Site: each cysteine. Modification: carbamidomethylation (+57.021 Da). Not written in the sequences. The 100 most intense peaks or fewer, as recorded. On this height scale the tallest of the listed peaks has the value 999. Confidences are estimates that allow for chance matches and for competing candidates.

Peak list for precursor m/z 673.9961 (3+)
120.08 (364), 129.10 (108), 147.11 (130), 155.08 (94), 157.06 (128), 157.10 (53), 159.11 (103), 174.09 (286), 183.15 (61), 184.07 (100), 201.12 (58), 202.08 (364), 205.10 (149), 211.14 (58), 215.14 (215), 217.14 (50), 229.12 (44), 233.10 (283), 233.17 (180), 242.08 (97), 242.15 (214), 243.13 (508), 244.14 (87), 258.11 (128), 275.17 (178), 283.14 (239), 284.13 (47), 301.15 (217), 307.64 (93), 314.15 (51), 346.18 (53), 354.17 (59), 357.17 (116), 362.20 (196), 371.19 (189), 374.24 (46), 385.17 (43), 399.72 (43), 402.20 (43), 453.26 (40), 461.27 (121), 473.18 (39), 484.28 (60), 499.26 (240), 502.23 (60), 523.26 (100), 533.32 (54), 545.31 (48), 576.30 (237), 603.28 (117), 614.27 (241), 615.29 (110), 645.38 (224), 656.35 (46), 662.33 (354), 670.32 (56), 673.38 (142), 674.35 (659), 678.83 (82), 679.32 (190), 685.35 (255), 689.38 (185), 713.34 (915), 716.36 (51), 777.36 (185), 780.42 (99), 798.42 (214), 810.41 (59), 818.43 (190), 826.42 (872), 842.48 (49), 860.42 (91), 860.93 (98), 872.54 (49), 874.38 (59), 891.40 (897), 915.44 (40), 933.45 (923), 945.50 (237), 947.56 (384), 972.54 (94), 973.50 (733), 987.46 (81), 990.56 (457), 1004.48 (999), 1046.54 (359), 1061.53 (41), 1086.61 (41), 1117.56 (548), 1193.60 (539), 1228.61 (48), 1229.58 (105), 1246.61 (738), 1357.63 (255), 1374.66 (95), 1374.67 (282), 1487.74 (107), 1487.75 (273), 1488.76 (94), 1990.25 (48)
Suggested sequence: NSVTMLQEIINDYHNTK
Reliability: near certain
Lower-ranked matches: none
Mods: none
Calculated monoisotopic mass: 2018.9731 Da
Explained intensity: 38%
Backbone bonds with an ion: 14 of 16
Protein match: CDP-diacylglycerol--glycerol-3-phosphate 3-phosphatidyltransferase (LOC113491892, A0A7E5V9C0)
Organism: Trichoplusia ni
Fragment assignments:
y1-H2O	129.10
y1	147.11
a2	174.09
b2-H2O	184.07
b2	202.08
b3-H2O	283.14
b3-NH3	284.13
b3	301.15
int(TML)	346.18
y3	362.20
int(LQE)	371.19
b4-NH3	385.17
b4	402.20
int(LQEI)	484.28
y4	499.26
int(MLQE)	502.23
y10-NH3++	615.29
y5	662.33
y11-H2O++	678.83
y11-NH3++	679.32
y6	777.36
y14++	860.42
y14++ isotope	860.93
y7-NH3	874.38
y7	891.40
y8-NH3	987.46
y8	1004.48
y9	1117.56
y10-H2O	1228.61
y10-NH3	1229.58
y10	1246.61
y11-NH3	1357.63
y11	1374.67
y12	1487.75
y12 isotope	1488.76

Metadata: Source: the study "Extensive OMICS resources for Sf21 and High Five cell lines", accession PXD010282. Species in the dataset: Spodoptera frugiperda and Trichoplusia ni. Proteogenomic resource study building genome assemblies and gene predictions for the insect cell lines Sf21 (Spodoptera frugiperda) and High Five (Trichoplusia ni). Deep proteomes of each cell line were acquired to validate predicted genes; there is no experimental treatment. The peptides come from proteins digested with trypsin. Where isotope peaks gave a fragment's charge, it was converted to its singly charged m/z.